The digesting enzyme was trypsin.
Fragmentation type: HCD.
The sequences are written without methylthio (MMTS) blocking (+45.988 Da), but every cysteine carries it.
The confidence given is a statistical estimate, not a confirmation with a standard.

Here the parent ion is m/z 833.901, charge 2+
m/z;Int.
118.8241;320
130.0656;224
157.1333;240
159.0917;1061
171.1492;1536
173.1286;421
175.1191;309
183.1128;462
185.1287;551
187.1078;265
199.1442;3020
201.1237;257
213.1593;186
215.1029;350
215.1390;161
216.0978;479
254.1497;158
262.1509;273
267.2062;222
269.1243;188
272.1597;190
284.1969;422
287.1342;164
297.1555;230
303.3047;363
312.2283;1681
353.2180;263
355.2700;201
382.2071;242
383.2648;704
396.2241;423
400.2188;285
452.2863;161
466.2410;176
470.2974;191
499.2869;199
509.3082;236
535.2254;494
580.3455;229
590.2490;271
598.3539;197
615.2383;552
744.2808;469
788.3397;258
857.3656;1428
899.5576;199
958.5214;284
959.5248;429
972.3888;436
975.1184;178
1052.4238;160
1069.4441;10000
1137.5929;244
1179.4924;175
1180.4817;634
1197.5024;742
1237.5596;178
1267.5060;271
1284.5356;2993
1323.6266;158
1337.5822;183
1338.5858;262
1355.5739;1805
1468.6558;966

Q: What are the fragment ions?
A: int(LA-CO) = 157.13; a2 = 171.15; y1 = 175.12; int(LA) = 185.13; b2 = 199.14; int(VL) = 213.16; int(SQ) = 216.10; int(LAS-H2O) = 254.15; y2 = 262.15; int(ASQ-H2O) = 269.12; int(LAS) = 272.16; int(VLA) = 284.20; int(ASQ) = 287.13; b3 = 312.23; a4 = 355.27; b4 = 383.26; int(LASQ) = 400.22; b5-H2O = 452.29; y4 = 466.24; b5 = 470.30; y9++ = 535.23; b6-H2O = 580.35; y10-H2O++ = 590.25; b6 = 598.35; y5 = 615.24; y6 = 744.28; y7 = 857.37; y8 = 972.39; y9-NH3 = 1052.42; y9 = 1069.44; y10-H2O = 1179.49; y10-NH3 = 1180.48; y10 = 1197.50; y11-NH3 = 1267.51; y11 = 1284.54; y12 = 1355.57; y13 = 1468.66

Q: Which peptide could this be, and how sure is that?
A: VVLASQPDLECGFSR
Match confidence: 99%

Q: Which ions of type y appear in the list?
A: y1, y2, y4, y5, y6, y7, y8, y9, y10, y11, y12 and y13.